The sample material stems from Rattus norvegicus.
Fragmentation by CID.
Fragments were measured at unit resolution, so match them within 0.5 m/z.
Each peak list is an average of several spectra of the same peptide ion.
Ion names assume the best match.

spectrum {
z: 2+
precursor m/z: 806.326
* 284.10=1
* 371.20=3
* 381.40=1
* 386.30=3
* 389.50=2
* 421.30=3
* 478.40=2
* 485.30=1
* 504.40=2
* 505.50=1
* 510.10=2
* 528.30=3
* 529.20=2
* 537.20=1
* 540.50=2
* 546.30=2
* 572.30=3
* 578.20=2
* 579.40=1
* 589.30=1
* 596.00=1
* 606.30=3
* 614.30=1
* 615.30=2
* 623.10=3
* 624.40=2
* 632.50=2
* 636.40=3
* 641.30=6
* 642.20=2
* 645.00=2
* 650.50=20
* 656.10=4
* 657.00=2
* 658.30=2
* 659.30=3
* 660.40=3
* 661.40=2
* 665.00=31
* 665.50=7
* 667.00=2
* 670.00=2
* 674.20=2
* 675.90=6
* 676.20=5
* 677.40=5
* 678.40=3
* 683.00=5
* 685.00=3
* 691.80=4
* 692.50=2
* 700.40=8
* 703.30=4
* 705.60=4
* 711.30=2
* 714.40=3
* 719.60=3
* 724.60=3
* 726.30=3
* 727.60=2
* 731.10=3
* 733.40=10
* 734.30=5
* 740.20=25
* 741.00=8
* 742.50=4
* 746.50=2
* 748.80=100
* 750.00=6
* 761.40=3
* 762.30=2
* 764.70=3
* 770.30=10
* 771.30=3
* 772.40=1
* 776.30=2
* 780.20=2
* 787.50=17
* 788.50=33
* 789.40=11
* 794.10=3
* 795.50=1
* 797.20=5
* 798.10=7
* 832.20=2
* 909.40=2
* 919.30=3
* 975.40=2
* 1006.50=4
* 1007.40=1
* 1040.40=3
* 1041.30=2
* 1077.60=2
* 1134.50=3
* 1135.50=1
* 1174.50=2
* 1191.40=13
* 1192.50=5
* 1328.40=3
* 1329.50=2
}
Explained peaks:
572.30 y5
703.30 y6 +M
919.30 y8 +SE
1006.50 y9 +S
1134.50 y11 +GA
1191.40 y12 +G
748.80 y15++ +PAH
421.30 b4
478.40 b5 +G
606.30 b7 +GA
909.40 b10 +SSE
1040.40 b11 +M
733.40 b15++
578.20 a7
665.00 y13++ or b14++
740.20 y15-H2O++ or y15-NH3++
1007.40 y9 isotope
1041.30 b11 isotope
1135.50 y11 isotope
1192.50 y12 isotope
Ranking:
- DPAHGGASSEMSSNHQ | 99%
Elemental formula: C62H94N22O27S | Intensity explained: 42% | Backbone bonds with an ion: 8 of 15 | Source protein: Insulin-like growth factor 2 (Igf2, P01346) | Taxon: Rattus norvegicus | Residues whose order the peaks leave open: P2-H4, G6-A7, S9-E10, S12-H15